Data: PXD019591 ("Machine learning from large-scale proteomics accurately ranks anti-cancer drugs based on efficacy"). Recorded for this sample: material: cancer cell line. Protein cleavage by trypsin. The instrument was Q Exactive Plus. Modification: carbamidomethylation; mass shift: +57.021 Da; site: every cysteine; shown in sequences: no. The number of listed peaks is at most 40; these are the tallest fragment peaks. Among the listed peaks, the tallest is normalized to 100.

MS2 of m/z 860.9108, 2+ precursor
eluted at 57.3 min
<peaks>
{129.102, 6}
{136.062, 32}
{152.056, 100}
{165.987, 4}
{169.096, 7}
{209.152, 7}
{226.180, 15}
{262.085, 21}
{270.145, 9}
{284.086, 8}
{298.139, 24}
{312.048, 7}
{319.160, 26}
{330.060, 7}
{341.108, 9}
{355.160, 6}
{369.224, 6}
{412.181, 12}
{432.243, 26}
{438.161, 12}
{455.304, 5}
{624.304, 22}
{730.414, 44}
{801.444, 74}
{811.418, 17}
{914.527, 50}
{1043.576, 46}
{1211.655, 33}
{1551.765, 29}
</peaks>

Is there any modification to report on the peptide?
Yes, it is modified: phosphorylation on S2.

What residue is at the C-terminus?
Lysine, K.

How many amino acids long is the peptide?
Residues: 17.

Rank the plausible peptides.
#1 VS[Phospho]EGGPAEIAGLQIGDK [99%]

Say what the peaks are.
129.102 is y1-H2O | 169.096 is b2-H3PO4 | 298.139 is b3-H3PO4 | 319.160 is y3 | 355.160 is b4-H3PO4 | 412.181 is b5-H3PO4 | 432.243 is y4 | 730.414 is y7 | 801.444 is y8 | 914.527 is y9 | 1043.576 is y10 | 1211.655 is y12

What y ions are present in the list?
y3, y4, y7, y8, y9, y10 and y12.

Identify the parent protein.
Tax1-binding protein 3 (TAX1BP3, O14907), residues 60 to 76.

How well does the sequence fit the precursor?
Error -0.6 ppm vs. calculated m/z 860.9113.

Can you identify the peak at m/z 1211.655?
The peak at m/z 1211.655 is the ion y12, which here means the last 12 residues (PAEIAGLQIGDK), charge 1+.